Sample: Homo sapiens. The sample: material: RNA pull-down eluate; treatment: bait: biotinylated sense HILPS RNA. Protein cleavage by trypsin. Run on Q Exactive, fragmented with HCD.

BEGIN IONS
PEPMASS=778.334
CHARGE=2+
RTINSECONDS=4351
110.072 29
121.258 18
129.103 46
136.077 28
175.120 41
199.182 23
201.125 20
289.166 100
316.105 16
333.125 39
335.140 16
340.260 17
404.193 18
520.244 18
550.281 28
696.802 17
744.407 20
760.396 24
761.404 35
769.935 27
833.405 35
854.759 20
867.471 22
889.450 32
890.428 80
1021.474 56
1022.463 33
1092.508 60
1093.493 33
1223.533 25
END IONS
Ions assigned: y1 (175.120); y2 (289.166); b3-NH3 (316.105); b3 (333.125); y3 (404.193); y8 (833.405); y9 (890.428); y10 (1021.474); y11 (1092.508); y12 (1223.533)
ID: M[Oxidation]GQMAMGGAMGIN[Deamidated]NR (favoured, 80%); M[Oxidation]GQMAMGGAMGINN[Deamidated]R (outside chance, 15%)
Protein match: Non-POU domain-containing octamer-binding protein (NONO, Q15233)
Residues: 384-398